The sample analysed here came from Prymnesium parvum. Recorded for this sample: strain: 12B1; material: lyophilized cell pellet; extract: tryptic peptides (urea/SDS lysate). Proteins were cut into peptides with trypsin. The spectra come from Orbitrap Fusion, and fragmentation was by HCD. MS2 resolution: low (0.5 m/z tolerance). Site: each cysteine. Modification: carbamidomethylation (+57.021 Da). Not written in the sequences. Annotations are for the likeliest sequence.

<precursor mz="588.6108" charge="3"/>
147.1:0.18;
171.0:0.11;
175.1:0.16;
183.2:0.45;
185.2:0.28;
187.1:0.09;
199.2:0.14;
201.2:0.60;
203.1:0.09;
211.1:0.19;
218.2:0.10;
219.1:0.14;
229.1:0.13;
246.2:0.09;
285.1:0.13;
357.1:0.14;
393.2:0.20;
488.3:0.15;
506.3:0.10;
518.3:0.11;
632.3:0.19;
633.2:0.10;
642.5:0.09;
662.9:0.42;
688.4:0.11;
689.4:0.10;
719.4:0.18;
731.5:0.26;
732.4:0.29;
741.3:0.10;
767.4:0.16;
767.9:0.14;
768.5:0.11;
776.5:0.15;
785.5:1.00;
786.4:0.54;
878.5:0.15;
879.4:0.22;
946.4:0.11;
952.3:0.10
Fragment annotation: y1 at 147.1, y3++ at 183.2, y9 at 952.3, b3 at 285.1, b6 at 642.5, b7 at 741.3, y14-H2O++ at 731.5, b13-H2O++ at 662.9
Proposed sequence: VNAIEDVAGAELCGAM[+15.9949]K 0.90
Mods: oxidation on M16 | Elemental formula: C72H122N20O27S2 | Error: -7.0 ppm | Explained intensity: 21% | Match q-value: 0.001 | Protein: Glycerol-3-phosphate dehydrogenase [NAD(+)] (AB1Y20_003478, A0AB34JF36) | Protein positions: 225-241 | Taxon: Prymnesium parvum